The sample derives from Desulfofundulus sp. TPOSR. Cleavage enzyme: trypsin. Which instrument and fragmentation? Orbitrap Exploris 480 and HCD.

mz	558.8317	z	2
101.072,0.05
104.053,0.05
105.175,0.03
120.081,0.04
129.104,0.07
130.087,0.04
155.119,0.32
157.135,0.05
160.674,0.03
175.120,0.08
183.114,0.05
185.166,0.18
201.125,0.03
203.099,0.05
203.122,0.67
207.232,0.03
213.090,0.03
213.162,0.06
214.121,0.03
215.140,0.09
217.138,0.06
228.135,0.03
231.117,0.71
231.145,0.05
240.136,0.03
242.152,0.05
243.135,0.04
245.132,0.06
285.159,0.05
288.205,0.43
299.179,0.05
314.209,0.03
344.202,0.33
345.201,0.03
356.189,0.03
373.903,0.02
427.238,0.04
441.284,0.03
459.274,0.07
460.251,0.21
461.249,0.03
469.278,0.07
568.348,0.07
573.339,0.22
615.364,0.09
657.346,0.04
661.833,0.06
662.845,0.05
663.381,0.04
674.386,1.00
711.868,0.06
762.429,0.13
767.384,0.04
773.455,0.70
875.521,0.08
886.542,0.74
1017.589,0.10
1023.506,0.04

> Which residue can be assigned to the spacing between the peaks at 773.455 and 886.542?
The interval measures 113.087 and matches leucine or isoleucine (L/I), residue mass 113.084.

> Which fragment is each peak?
| m/z | ion |
|---|---|
| 175.12 | y1 |
| 288.21 | y2 |
| 460.25 | y4 |
| 573.34 | y5 |
| 674.39 | y6 |
| 773.46 | y7 |
| 886.54 | y8 |
| 1017.59 | y9 |
| 231.12 | b2 |
| 344.20 | b3 |
| 203.12 | a2 |
| 183.11 | internal-VT-H2O |
| 185.17 | internal-LV-CO |
| 201.13 | internal-VT |
| 213.16 | internal-LV |
| 215.14 | internal-TL |
| 217.14 | internal-ML-CO |
| 245.13 | internal-ML |
| 314.21 | internal-LVT |
| 104.05 | immonium M |

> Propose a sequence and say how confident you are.
VMLVTLGDLR [90%]

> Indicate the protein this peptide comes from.
Pyridine nucleotide-disulfide oxidoreductase (GFC01_07485, A0A6N7IQ26, Desulfofundulus thermobenzoicus), residues 498 to 507 (other genes whose proteins hold it: 1).